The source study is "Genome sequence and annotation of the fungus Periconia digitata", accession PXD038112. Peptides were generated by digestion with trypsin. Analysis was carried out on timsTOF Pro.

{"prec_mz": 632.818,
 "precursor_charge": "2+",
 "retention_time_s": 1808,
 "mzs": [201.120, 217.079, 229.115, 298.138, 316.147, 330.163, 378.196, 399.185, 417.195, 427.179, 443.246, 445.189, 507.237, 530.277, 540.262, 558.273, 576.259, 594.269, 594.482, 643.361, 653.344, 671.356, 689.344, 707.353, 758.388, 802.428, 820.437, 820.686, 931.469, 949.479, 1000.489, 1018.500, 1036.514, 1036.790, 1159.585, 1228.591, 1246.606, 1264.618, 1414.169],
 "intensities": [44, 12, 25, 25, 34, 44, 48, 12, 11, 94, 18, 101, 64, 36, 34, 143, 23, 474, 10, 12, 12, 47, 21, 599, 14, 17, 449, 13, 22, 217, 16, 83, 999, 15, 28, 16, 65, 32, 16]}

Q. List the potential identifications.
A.
* DISELISEGSSK | near certain

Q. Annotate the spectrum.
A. y10 (1036.51), y7 (707.35), y6 (594.27), y8 (820.44), y9 (949.48), b5 (558.27), b4 (445.19), b4-H2O (427.18), y10-H2O (1018.50), y5 (507.24), y4 (378.20), b6 (671.36), ISE internal (330.16), a2 (201.12), a5 (530.28), b3 (316.15), b5-H2O (540.26), prec (1264.62), b2 (229.12), b3-H2O (298.14), y6-H2O (576.26), y9-H2O (931.47), y7-H2O (689.34), ISEL internal (443.25), y8-H2O (802.43), b7 (758.39), b6-H2O (653.34), SE internal (217.08), a6 (643.36), a4 (417.20)

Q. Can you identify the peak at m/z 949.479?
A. m/z 949.479 is identified as y9, representing the last 9 residues (ELISEGSSK), charge 1+.

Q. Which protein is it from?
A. 60S acidic ribosomal protein P2 (PDIGIT_LOCUS2329, A0A9W4U5P8), residues 50 to 61.

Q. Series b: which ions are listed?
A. b2, b3, b4, b5, b6 and b7.

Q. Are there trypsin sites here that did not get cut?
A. No, none.